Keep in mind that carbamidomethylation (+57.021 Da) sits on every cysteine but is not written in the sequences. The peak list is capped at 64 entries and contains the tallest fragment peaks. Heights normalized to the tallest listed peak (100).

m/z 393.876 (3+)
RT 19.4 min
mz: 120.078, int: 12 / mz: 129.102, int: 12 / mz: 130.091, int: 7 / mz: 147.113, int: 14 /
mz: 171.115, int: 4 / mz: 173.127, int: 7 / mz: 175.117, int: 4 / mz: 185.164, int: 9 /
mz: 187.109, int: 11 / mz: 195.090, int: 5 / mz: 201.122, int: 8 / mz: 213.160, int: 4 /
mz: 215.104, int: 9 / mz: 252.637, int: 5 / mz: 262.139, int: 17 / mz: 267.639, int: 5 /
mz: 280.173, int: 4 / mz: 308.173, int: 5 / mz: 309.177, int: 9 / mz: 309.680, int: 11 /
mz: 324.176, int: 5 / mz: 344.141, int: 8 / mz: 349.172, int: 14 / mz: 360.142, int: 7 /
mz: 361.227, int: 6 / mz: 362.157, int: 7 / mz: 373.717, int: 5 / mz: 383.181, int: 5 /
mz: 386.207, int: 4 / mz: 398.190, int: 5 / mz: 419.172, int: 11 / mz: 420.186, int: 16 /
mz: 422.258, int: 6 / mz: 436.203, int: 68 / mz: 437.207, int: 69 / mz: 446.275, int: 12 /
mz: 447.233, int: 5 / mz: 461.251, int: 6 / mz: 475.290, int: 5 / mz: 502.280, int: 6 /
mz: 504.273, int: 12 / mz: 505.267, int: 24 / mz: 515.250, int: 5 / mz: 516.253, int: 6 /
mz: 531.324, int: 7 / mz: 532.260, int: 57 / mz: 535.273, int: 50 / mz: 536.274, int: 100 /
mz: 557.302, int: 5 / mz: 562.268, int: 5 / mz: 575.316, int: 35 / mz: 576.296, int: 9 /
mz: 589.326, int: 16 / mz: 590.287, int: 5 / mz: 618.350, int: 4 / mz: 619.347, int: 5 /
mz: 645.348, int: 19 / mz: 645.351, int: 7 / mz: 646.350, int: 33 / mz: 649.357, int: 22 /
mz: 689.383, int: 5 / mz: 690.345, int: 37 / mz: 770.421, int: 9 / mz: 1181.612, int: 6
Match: SHHGLIVSSDK (confidence 99%)
Calculated mass: 1178.6044 Da; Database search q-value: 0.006; Organism: Ornithodoros moubata; Measured neutral mass: 1178.606 Da
Peak identities:
* 129.102 = y1-H2O
* 147.113 = y1
* 262.139 = y2
* 308.173 = internal HGL
* 344.141 = b3-H2O
* 349.172 = y3
* 362.157 = b3
* 419.172 = b4
* 436.203 = y4
* 532.260 = b5
* 535.273 = y5
* 645.348 = b6

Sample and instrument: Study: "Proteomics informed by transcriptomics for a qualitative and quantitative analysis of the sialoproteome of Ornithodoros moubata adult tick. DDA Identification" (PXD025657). organism=Ornithodoros moubata. The proteins underwent trypsin digestion. Run on TripleTOF 6600.